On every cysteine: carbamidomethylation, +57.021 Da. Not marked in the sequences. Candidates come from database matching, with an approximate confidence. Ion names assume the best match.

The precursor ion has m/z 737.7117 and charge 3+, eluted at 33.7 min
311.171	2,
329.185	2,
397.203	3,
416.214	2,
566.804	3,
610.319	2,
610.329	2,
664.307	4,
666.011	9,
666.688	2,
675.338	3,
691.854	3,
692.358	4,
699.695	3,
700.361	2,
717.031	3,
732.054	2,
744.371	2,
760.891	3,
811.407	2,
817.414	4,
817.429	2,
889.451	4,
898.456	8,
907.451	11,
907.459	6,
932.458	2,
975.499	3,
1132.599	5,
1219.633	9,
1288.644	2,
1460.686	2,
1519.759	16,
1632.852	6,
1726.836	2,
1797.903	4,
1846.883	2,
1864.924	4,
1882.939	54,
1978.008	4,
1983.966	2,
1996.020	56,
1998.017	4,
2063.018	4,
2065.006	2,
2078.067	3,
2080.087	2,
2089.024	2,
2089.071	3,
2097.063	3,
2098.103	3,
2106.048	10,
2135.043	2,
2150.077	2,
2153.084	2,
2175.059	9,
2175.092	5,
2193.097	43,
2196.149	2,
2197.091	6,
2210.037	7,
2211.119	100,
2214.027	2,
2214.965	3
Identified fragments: 311.17: b3-H2O, 329.19: b3, 397.20: y3, 416.21: b4, 566.80: y10²⁺, 610.32: y11²⁺, 666.01: y17³⁺, 675.34: b6-NH3, 691.85: y12²⁺, 692.36: b6, 699.70: y18³⁺, 811.41: b7-H2O, 889.45: y8-H2O, 898.46: y15²⁺, 907.45: y8, 1132.60: y10, 1219.63: y11, 1519.76: y13, 1632.85: y14, 1726.84: b15-NH3, 1797.90: b16-NH3, 1864.92: y16-H2O, 1882.94: y16, 1996.02: y17, 2065.01: b18, 2097.06: y18, 2211.12: parent
Matches:
1. NTLSYLHYSPKPINDAYSK, probability 0.99
Molecular formula: C101H151N25O31
Precursor mass error: +5.6 ppm
Intensity explained: 66%
Bond coverage: 12 of 18
Observed mass: 2210.113 Da
Residues the ladder does not order: P10-K11, P12-A16, Y17-S18

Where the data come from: The sample originates from Chryseobacterium nematophagum. Sample conditions: material: culture supernatant (secreted proteins); time: overnight culture; extract: TCA precipitation. Digestion of the proteins employed trypsin. Mass spectrometer used: timsTOF HT.